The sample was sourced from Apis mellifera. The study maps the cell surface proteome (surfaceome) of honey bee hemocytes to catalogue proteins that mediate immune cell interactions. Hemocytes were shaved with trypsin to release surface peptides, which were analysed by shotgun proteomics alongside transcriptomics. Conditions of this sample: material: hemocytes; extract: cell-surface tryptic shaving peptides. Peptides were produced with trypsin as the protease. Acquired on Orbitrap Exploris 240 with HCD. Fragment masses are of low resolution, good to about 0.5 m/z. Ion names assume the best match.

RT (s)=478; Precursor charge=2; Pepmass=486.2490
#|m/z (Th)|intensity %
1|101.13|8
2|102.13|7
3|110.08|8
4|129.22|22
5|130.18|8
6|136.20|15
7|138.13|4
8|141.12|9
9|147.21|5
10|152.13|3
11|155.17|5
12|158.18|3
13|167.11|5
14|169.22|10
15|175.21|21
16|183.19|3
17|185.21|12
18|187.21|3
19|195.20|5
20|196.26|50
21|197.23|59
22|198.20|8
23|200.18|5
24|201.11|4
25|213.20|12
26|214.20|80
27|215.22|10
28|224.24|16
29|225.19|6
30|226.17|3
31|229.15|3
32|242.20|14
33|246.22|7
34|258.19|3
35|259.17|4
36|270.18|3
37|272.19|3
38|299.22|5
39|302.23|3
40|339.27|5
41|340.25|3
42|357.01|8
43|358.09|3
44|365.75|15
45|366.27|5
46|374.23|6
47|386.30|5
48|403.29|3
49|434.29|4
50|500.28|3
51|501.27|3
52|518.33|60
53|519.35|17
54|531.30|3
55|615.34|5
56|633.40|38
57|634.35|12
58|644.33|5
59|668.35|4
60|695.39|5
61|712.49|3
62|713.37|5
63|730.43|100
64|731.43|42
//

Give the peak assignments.
175.21,y1 +R
246.22,y2 +A
374.23,y3 +Q
518.33,y5 +GS
633.40,y6 +D
730.43,y7 +P
365.75,y7 2+
242.20,b2 +QL
339.27,b3 +P
158.18,y1-NH3
500.28,y5-H2O
501.27,y5-NH3
615.34,y6-H2O
712.49,y7-H2O
713.37,y7-NH3
224.24,b2-H2O
101.13,a1
214.20,a2
519.35,y5 M+1
634.35,y6 M+1
731.43,y7 M+1

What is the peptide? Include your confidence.
1) QLPDGSQAR (confidence 99%)

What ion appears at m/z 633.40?
The peak at m/z 633.40 is the ion y6, which here means the last 6 residues (DGSQAR), charge 1+.

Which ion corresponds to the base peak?
The identity of the m/z 730.43 peak is y7: the last 7 residues (PDGSQAR), charge 1+.

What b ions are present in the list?
b2 and b3.

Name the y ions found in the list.
y1, y2, y3, y5, y6 and y7.